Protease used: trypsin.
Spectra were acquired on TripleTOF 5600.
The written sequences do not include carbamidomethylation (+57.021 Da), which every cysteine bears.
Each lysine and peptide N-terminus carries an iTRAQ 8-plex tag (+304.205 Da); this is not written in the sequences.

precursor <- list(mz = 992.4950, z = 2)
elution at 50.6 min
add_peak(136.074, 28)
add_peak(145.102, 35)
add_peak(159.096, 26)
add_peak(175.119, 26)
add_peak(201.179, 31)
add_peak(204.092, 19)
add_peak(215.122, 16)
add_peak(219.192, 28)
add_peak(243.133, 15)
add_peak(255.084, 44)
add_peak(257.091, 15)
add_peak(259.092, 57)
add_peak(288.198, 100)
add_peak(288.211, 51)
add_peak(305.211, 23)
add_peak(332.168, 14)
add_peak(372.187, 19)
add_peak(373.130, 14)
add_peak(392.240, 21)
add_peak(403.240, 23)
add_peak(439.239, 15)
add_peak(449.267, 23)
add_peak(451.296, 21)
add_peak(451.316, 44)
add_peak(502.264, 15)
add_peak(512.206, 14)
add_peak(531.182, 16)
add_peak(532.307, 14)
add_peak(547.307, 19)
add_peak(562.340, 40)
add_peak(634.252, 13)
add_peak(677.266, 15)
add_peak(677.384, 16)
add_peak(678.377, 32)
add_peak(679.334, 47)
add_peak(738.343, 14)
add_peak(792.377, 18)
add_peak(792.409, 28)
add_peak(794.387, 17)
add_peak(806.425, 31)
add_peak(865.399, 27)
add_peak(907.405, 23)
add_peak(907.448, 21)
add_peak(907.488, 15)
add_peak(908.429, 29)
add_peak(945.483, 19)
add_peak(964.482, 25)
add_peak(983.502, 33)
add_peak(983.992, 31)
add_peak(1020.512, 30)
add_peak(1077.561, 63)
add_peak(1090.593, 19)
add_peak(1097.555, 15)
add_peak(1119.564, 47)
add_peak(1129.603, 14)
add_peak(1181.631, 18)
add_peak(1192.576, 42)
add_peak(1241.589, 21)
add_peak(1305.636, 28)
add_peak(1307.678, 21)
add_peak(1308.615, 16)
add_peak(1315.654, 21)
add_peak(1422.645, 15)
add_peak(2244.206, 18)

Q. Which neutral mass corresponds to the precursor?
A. Take the m/z, subtract 1.00728, multiply what remains by 2, and you get 1982.975 Da.

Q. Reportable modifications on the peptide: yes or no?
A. None to report.

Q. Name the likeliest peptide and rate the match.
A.
1) SGLDDDLVADFEDLR	firm

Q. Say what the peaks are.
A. y2 288.198, y9 1077.561, b8 1119.564, y5 679.334, y10 1192.576, b3 562.340, precursor-H2O++ 983.502, precursor-NH3++ 983.992, b7 1020.512, b10 1305.636, b5 792.409, y7 865.399, y1 175.119, y8 964.482, b2 449.267, intact tag 305.211, b1 392.240, b6 907.448, b4 677.384, y12 1422.645

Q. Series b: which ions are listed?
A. b1, b2, b3, b4, b5, b6, b7, b8 and b10.